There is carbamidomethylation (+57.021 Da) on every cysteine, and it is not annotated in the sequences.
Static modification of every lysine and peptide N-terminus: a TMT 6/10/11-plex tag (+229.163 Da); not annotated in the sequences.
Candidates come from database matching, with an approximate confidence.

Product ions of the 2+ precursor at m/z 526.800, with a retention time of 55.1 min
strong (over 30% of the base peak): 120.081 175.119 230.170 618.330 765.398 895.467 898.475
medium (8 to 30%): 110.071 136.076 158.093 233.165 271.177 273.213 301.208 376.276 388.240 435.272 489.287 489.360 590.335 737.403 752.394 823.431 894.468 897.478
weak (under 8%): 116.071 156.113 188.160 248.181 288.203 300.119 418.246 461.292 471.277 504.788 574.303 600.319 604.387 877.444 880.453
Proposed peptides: {"ASTEFLR": "99%"}
PTMs: only the fixed ones | Bonds covered: 6 of 6 | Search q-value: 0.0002 | Precursor neutral mass: 1051.585 Da | Residues the ladder does not order: none
Fragment matches: 618.330 is b4, 175.119 is y1, 230.170 is intact tag, 765.398 is b5, 120.081 is imm F, 590.335 is a4, 435.272 is y3, 737.403 is a5, 489.287 is b3, 158.093 is y1-NH3, 301.208 is b1, 752.394 is y6, 271.177 is y2-NH3, 388.240 is b2, 273.213 is a1, 418.246 is y3-NH3, 471.277 is b3-H2O, 600.319 is b4-H2O, 461.292 is a3, 288.203 is y2

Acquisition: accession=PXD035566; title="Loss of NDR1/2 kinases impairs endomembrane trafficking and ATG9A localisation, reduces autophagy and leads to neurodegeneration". The material is from Mus musculus. Digestion: trypsin. The instrument in this experiment was Orbitrap Eclipse; ions were fragmented by HCD.